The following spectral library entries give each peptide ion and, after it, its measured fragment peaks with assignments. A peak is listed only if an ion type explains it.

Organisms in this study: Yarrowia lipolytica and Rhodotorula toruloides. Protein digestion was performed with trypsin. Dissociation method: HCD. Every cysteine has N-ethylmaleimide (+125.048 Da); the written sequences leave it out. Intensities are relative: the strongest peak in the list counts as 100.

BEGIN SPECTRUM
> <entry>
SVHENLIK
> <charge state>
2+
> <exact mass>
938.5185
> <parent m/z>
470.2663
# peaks
[110.070,16%] = imm H
[129.101,12%] = y1-H2O
[130.085,11%] = y1-NH3
[147.112,22%] = y1
[159.112,35%] = a2
[169.096,2%] = b2-H2O
[187.107,6%] = b2
[228.134,2%] = int. NL
[260.195,6%] = y2
[267.109,4%] = int. HE
[306.155,5%] = b3-H2O
[324.165,7%] = b3
[339.164,3%] = int. ENL-H2O
[357.175,5%] = int. ENL
[377.215,100%] = y6++
[381.153,2%] = int. HEN
[426.751,8%] = y7++
[453.207,4%] = b4
[487.323,5%] = y4
[494.236,12%] = int. HENL
[567.251,11%] = b5
[616.366,18%] = y5
[652.338,4%] = a6
[662.331,3%] = b6-H2O
[663.303,3%] = b6-NH3
[680.336,31%] = b6
[753.424,37%] = y6
[776.391,3%] = b7-NH3
[793.419,9%] = b7
END SPECTRUM
Confidence: confident

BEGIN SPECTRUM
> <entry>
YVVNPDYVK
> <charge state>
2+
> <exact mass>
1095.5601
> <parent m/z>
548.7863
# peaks
[129.101,5%] = y1-H2O
[130.086,3%] = y1-NH3
[136.075,52%] = imm Y
[147.112,11%] = y1
[235.144,87%] = a2
[263.139,41%] = b2
[362.208,4%] = b3
[376.152,4%] = int. PDY
[409.245,3%] = y3
[475.217,3%] = int. PDYV
[540.273,3%] = parent-NH3++
[621.325,33%] = y5
[660.334,3%] = a6
[688.332,4%] = b6
[735.367,28%] = y6
[834.436,100%] = y7
[933.497,16%] = y8
END SPECTRUM
Confidence: confident

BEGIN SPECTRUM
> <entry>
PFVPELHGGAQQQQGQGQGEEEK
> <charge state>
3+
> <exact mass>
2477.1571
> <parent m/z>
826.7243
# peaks
[110.071,2%] = imm H
[129.102,3%] = y1-H2O
[217.133,40%] = a2
[227.102,3%] = int. PE
[245.128,69%] = b2
[258.144,3%] = y2-H2O
[276.155,2%] = y2
[340.187,3%] = int. PEL
[344.197,23%] = b3
[387.187,4%] = y3-H2O
[405.198,3%] = y3
[477.246,3%] = int. PELH
[503.262,2%] = b10++
[534.249,2%] = y4
[567.293,2%] = b11++
[591.266,11%] = y5
[631.322,3%] = b12++
[695.360,2%] = b13++
[719.324,2%] = y6
[776.341,13%] = y7
[820.428,3%] = b7
[887.375,3%] = y8-NH3
[898.398,8%] = y17++
[904.394,3%] = y8
[935.469,3%] = b18-H2O++
[946.422,3%] = y18-NH3++
[954.939,7%] = y18++
[961.420,25%] = y9
[1005.505,3%] = b10
[1058.982,6%] = y20-H2O++
[1059.477,27%] = y20-NH3++
[1067.988,100%] = y20++
[1071.474,2%] = y10-H2O
[1072.454,9%] = y10-NH3
[1089.475,8%] = y10
[1109.009,8%] = y21-NH3++
[1117.524,27%] = y21++
[1133.568,5%] = b11
[1182.542,4%] = y22-NH3++
[1191.059,10%] = y22++
[1200.506,5%] = y11-NH3
[1217.532,6%] = y11
[1328.551,4%] = y12-NH3
[1345.593,2%] = y12
[1389.683,3%] = b13
[1473.665,3%] = y13
[1601.721,2%] = y15
[1658.725,5%] = y16
END SPECTRUM
Confidence: confident

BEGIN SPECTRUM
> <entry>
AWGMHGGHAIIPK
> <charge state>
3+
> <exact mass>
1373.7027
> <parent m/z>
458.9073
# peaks
[110.070,11%] = imm H
[129.101,16%] = y1-H2O
[130.086,4%] = y1-NH3
[147.112,11%] = y1
[159.090,14%] = imm W
[226.154,21%] = y2-H2O
[230.127,47%] = a2
[244.164,100%] = y2
[258.122,24%] = b2
[315.143,6%] = b3
[326.129,7%] = int. GMH
[357.248,9%] = y3
[373.201,4%] = y11+++
[417.677,9%] = b8++
[435.227,15%] = y12+++
[453.194,16%] = b9++
[465.268,33%] = y9++
[509.737,12%] = b10++
[541.370,5%] = y5
[559.299,98%] = y11++
[652.339,19%] = y12++
[792.469,13%] = y8
[834.352,5%] = b8
[905.384,5%] = b9
END SPECTRUM
Confidence: confident

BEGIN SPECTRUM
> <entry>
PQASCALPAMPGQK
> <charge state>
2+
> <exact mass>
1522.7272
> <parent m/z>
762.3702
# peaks
[147.112,5%] = y1
[172.107,5%] = int. QA-CO
[198.123,15%] = a2
[200.102,5%] = int. QA
[226.118,53%] = b2
[283.138,8%] = int. PGQ
[297.155,32%] = b3
[332.193,5%] = y3
[366.173,5%] = b4-H2O
[384.187,12%] = b4
[411.237,4%] = y4-H2O
[412.217,9%] = y4-NH3
[429.245,93%] = y4
[560.286,12%] = y5
[612.248,4%] = b5
[683.277,11%] = b6
[704.838,10%] = y13-H2O++
[728.374,100%] = y7
[753.359,7%] = parent-H2O++
[753.857,18%] = parent-NH3++
[768.371,11%] = a7
[779.332,6%] = b7-NH3
[796.361,21%] = b7
[841.455,18%] = y8
[912.494,19%] = y9
[964.458,6%] = b9
[1095.494,15%] = b10
[1140.547,16%] = y10
[1227.582,36%] = y11
[1298.618,67%] = y12
END SPECTRUM
Confidence: confident